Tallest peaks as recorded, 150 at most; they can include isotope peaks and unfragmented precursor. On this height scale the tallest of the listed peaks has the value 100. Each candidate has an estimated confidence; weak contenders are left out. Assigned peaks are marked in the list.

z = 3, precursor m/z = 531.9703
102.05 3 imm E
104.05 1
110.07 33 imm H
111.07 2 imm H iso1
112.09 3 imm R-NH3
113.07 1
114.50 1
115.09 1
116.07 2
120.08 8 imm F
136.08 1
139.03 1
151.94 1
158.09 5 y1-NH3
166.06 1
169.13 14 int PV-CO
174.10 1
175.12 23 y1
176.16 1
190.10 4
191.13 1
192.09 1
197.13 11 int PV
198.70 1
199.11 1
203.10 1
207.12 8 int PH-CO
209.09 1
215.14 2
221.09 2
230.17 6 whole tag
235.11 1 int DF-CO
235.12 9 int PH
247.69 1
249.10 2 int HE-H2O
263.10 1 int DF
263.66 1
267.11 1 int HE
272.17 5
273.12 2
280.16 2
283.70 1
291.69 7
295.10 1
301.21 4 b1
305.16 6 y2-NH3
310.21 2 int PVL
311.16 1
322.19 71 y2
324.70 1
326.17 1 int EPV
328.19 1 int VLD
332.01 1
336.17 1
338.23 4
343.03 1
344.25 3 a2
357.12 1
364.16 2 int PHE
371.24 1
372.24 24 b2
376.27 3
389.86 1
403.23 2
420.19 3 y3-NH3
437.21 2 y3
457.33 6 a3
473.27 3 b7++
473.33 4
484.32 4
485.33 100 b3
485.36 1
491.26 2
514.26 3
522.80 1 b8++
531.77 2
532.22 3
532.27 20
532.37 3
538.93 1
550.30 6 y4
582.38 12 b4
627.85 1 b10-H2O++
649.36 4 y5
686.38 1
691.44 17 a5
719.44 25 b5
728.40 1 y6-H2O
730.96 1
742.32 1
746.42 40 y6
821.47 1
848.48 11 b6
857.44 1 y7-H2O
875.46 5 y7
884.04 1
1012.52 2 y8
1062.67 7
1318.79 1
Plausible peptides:
#1 (tmt)-AALPHEPVLDFR 0.99
Mods: a TMT 6/10/11-plex tag on the N-terminus
Calculated monoisotopic mass: 1592.8878 Da
Explained intensity: 80%
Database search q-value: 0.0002
Source protein: 5'-nucleotidase domain-containing protein 3 (NEMVEDRAFT_v1g104395, A7S4J0)
Protein positions: 438-449
Measured neutral mass: 1592.889 Da
Order not shown by the fragments: none

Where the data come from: The sample is from Nematostella vectensis. Experimental condition: material: decellularized mesoglea (extracellular matrix). The peptides come from proteins digested with trypsin. These spectra were measured on Q Exactive.